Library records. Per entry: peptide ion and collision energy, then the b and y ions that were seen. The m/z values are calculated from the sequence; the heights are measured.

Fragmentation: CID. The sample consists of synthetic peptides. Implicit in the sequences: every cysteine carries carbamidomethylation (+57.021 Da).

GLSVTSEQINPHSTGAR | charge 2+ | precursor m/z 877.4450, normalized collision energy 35
246.156=1% y2
258.145=1% b3
303.178=3% y3
357.213=1% b4
404.225=8% y4
420.210=1% y8^2
458.261=3% b5
476.752=1% y9^2
491.257=19% y5
545.293=1% b6
605.302=1% y11^2
628.316=9% y6
632.320=1% b12^2
648.818=3% y12^2
674.336=3% b7
699.342=13% y13^2
725.369=100% y7
726.360=40% b14^2
748.876=7% y14^2
790.389=2% b16^2
792.392=17% y15^2
802.394=7% b8
839.412=71% y8
915.478=11% b9
952.496=26% y9
1029.521=11% b10
1080.554=23% y10
1126.574=2% b11
1209.597=11% y11
1263.633=14% b12
1296.629=17% y12
1350.665=8% b13
1397.677=13% y13
1451.713=4% b14
1496.745=1% y14
1508.734=2% b15
1579.771=4% b16
1583.777=1% y15

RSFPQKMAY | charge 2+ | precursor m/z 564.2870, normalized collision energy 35
182.081=7% y1
244.140=6% b2
253.118=10% y2
308.664=1% b5^2
372.711=4% b6^2
384.159=10% y3
391.209=47% b3
438.231=72% b7^2
473.750=100% b8^2
486.236=1% y8^2
488.262=6% b4
512.254=13% y4
616.320=55% b5
640.312=1% y5
737.365=11% y6
744.415=64% b6
875.456=18% b7
884.433=4% y7
946.493=7% b8
971.466=2% y8

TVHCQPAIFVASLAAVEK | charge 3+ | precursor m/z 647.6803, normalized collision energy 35
201.123=1% b2
223.634=1% y4^2
259.153=1% y5^2
276.155=7% y2
315.695=1% y6^2
338.182=1% b3
359.211=1% y7^2
375.224=19% y3
394.729=1% y8^2
397.684=11% b7^2
444.263=7% y9^2
446.261=72% y4
454.226=19% b8^2
498.213=1% b4
517.298=100% y5
527.761=61% b9^2
574.340=3% y11^2
577.295=69% b10^2
609.858=1% y12^2
612.813=92% b11^2
626.271=7% b5
630.382=49% y6
658.385=2% y13^2
717.414=82% y7
722.414=1% y14^2
723.324=1% b6
788.451=91% y8
794.361=13% b7
802.429=1% y15^2
870.959=5% y16^2
887.520=21% y9
907.445=22% b8
920.493=1% y17^2
1034.588=17% y10
1054.514=13% b9
1147.672=3% y11
1153.582=1% b10
1218.709=1% y12
1224.619=1% b11
1424.735=1% b13
1495.773=1% b14

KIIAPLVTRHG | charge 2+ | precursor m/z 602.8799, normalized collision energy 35
213.098=3% y2
242.186=5% b2
262.184=1% b5^2
285.161=2% y5^2
355.270=7% b3
368.260=1% b7^2
369.199=3% y3
390.230=19% y7^2
425.748=5% y8^2
426.307=30% b4
470.247=9% y4
482.290=17% y9^2
523.360=4% b5
538.832=54% y10^2
565.364=39% b10^2
569.315=11% y5
636.444=2% b6
682.399=4% y6
735.513=5% b7
779.452=100% y7
836.560=2% b8
850.489=38% y8
963.573=43% y9
992.661=5% b9
1076.657=15% y10

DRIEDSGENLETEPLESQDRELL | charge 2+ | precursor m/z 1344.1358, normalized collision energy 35
374.229=1% y3
385.219=1% b3
514.262=13% b4
530.330=18% y4
629.289=38% b5
645.357=1% y5
680.305=1% b12^2
716.321=1% b6
773.342=2% b7
773.415=2% y6
779.883=1% y13^2
793.352=1% b14^2
860.447=18% y7
893.447=1% y15^2
902.385=7% b8
914.416=1% b16^2
957.932=1% b17^2
957.968=1% y16^2
986.479=1% y17^2
989.490=2% y8
1016.428=3% b9
1079.475=1% b19^2
1087.508=1% y19^2
1102.574=1% y9
1129.512=2% b10
1157.525=4% b20^2
1199.627=35% y10
1208.572=4% y21^2
1222.046=9% b21^2
1258.555=11% b11
1278.589=15% b22^2
1286.622=100% y22^2
1328.669=2% y11
1359.602=1% b12
1429.717=13% y12
1488.645=18% b13
1558.760=3% y13
1585.698=1% b14
1671.844=3% y14
1698.782=1% b15
1785.886=6% y15
1827.824=8% b16
1914.856=1% b17
1914.929=1% y16
1971.951=2% y17

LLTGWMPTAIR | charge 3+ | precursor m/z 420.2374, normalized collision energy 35
175.119=100% y1
180.124=1% y3^2
227.175=22% b2
230.648=1% y4^2
279.174=99% y5^2
288.203=7% y2
328.223=8% b3
344.694=16% y6^2
359.240=13% y3
385.245=22% b4
437.734=6% y7^2
460.288=11% y4
466.245=2% y8^2
516.768=16% y9^2
557.341=78% y5
571.324=7% b5
573.310=4% y10^2
688.381=1% y6
702.364=19% b6

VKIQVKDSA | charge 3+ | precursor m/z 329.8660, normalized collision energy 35
171.131=1% b3^2
177.087=1% y2
228.171=4% b2
235.160=4% b4^2
260.142=1% y5^2
284.694=4% b5^2
292.114=1% y3
324.172=62% y6^2
341.255=1% b3
348.742=1% b6^2
380.714=22% y7^2
406.255=2% b7^2
420.209=12% y4
444.761=100% y8^2
449.771=18% b8^2
469.313=4% b4
519.277=11% y5
568.382=2% b5
647.336=1% y6
696.477=1% b6
760.420=1% y7